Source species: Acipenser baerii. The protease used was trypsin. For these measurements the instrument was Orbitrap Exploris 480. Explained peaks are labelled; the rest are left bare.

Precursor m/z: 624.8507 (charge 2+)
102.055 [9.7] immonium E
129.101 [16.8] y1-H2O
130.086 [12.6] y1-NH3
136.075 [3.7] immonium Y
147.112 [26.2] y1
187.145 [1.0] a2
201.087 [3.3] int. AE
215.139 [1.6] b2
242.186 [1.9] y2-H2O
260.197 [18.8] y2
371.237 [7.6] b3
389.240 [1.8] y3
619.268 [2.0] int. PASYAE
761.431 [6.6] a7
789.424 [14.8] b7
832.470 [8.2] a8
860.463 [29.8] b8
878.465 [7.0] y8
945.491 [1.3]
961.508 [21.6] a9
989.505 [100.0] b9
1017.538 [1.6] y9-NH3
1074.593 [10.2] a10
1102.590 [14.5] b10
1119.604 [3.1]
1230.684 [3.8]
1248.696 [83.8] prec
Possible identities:
1) LTRPASYAEIK (very high)
PTMs: none | Molecular formula: C56H93N15O17 | Explained intensity: 98% | Bonds covered: 6 of 10 | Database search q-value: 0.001 | Source protein: Glyceraldehyde-3-phosphate dehydrogenase (gapdh-2, A0AAD8CQR7) | Location: 249-259 | Precursor neutral mass: 1247.687 Da